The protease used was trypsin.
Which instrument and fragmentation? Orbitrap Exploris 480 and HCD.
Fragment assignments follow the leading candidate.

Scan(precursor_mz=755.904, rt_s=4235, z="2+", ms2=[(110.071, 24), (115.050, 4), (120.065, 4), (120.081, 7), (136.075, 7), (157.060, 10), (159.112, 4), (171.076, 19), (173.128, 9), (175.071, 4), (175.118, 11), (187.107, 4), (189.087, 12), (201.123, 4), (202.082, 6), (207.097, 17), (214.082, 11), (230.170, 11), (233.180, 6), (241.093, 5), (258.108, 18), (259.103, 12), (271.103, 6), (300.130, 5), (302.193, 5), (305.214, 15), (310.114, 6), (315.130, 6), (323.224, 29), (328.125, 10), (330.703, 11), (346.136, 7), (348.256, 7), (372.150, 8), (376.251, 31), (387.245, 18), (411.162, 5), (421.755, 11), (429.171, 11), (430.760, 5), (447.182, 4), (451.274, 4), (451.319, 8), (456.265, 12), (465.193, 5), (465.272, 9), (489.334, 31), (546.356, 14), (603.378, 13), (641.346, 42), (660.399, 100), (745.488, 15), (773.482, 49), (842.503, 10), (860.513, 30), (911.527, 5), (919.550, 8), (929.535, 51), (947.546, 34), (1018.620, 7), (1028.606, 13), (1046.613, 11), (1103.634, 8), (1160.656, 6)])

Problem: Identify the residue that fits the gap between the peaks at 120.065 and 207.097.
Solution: The step is 87.032; serine (S) has residue mass 87.032 and matches it.

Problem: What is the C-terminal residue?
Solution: T = threonine.

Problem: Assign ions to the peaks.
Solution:
120.07	y1
207.10	y2
465.19	y6
376.25	b1
489.33	b2
546.36	b3
603.38	b4
660.40	b5
773.48	b6
860.51	b7
947.55	b8
1046.61	b9
1103.63	b10
1160.66	b11
189.09	y2-H2O
447.18	y6-H2O
842.50	b7-H2O
929.54	b8-H2O
1028.61	b9-H2O
348.26	a1
745.49	a6
919.55	a8
1018.62	a9
115.05	int(GG)
157.06	int(SS-H2O)
159.11	int(SV-CO)
173.13	int(LS-CO)
175.07	int(SS)
187.11	int(SV)
201.12	int(LS)
202.08	int(GGS)
259.10	int(GGGS)
305.21	intact tag

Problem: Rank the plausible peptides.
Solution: (tmtpro)-AIGGGLSSVGGGSST
Conf.: 99%
Runners-up: nothing close

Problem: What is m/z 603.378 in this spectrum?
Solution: m/z 603.378 = b4; the first 4 residues (AIGG), charge 1+.